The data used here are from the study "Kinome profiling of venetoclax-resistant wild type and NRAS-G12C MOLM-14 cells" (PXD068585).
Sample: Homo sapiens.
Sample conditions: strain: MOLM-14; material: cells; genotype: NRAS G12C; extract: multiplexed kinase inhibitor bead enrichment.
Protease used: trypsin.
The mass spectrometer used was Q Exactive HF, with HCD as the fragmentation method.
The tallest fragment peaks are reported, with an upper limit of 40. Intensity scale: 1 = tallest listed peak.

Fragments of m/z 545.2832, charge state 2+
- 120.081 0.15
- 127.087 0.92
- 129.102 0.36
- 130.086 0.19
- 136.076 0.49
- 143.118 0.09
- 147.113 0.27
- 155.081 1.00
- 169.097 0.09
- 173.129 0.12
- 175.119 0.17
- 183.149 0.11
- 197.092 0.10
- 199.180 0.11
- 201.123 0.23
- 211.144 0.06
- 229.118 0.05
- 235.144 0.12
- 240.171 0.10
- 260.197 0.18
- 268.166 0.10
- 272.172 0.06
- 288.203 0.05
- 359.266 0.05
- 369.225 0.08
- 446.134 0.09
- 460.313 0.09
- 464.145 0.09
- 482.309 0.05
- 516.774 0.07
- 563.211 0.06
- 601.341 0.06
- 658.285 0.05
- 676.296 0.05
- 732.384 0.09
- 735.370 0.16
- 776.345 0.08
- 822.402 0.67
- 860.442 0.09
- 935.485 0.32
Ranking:
1. GPLSC[Carbamidomethyl]DTVLK (prob. 99%)
Modified residues: carbamidomethylation on C5
Chemical formula: C46H80N12O16S
Mass error: -1.6 ppm
Intensity explained: 70%
From protein: Cyclin-G-associated kinase (GAK, O14976)
Position in protein: 141-150
Species: Homo sapiens
Precursor neutral mass: 1088.552 Da
Residues whose order the peaks leave open: C5-D6
Marked peaks:
  147.113 y1
  260.197 y2
  359.266 y3
  460.313 y4
  735.370 y6
  822.402 y7
  935.485 y8
  516.774 y9^2+
  155.081 b2
  268.166 b3
  129.102 y1-H2O
  130.086 y1-NH3
  127.087 a2
  240.171 a3
  173.129 internal-LS-CO
  183.149 internal-PL-CO
  201.123 internal-LS
  211.144 internal-PL
  464.145 internal-SC[Carbamidomethyl]DT